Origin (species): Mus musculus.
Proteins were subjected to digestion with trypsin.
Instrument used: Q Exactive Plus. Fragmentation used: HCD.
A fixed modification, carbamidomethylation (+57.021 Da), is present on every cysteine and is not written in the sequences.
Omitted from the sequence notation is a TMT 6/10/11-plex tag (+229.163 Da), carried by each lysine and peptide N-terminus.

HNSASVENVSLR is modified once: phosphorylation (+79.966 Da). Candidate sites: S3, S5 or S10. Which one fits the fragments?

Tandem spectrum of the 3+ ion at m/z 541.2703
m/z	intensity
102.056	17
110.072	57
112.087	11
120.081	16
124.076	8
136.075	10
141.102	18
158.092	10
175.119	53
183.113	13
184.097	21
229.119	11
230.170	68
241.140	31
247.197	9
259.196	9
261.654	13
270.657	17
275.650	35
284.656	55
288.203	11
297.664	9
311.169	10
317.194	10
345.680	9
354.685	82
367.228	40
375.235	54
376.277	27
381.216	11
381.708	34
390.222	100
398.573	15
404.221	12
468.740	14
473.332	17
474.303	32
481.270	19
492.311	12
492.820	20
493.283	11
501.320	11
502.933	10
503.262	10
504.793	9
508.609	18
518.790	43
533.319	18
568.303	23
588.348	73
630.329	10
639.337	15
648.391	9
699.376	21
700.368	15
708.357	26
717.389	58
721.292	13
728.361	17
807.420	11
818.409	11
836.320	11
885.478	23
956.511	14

The modification is on S5: HNSAS[Phospho]VENVSLR. The evidence from b3++ at 284.656, b3 at 568.303 and b4 at 639.337 fits S5 and not S3. There is a fit between y3 at 375.235, y5 at 588.348 and y6 at 717.389 and S5, and none between y3 at 375.235, y5 at 588.348 and y6 at 717.389 and S10.

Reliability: almost certain
Ion assignments:
Imm-E 102.056
Imm-H 110.072
Imm-R-NH3 112.087
y1-NH3 158.092
y1 175.119
int VE 229.119
tag ion 230.170
b2++ 241.140
b3-H2O++ 275.650
b3++ 284.656
y2 288.203
b4-H2O++ 311.169
b5-H3PO4++ 354.685
b1 367.228
y3 375.235
b6-H3PO4++ 404.221
b7-H3PO4++ 468.740
y4 474.303
b2 481.270
precursor-H3PO4+++ 508.609
b3 568.303
y5 588.348
b4 639.337
y6-H2O 699.376
y6-NH3 700.368
b5-H3PO4 708.357
y6 717.389
y8-H3PO4 885.478
y9-H3PO4 956.511